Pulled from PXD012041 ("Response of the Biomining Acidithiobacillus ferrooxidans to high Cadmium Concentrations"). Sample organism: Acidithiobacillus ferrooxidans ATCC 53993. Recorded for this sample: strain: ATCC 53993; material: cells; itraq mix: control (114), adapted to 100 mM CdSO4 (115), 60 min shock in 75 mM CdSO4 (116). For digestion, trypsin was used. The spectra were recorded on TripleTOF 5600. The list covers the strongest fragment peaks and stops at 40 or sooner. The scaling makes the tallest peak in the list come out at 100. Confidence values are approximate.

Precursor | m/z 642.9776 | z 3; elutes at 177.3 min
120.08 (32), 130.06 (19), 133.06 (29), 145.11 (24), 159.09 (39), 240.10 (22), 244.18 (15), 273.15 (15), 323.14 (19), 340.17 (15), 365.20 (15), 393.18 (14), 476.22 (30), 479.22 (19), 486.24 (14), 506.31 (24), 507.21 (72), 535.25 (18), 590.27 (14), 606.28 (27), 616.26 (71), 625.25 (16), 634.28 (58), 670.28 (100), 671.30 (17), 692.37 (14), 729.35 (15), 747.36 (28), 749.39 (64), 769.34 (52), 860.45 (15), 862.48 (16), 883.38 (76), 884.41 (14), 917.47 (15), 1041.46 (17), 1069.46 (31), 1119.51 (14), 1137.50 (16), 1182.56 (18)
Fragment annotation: 244.18 b1 +(itraq4)-V; 507.21 b3 +C(mmts)N; 670.28 b4 +Y; 769.34 b5 +V; 883.38 b6 +N; 1069.46 b7 +W; 1182.56 b8 +I; 479.22 a3
Assignment: (itraq4)-VC(mmts)NYVNWIQQTIAAN 0.99
Mods: an iTRAQ 4-plex tag on the N-terminus and methylthio (MMTS) blocking on C2 | Formula: C82[13C]3H131N22[15N]O24S2 | Monoisotopic mass: 1925.9250 Da | Protein match: Trypsin (P00761) | Protein's organism: Sus scrofa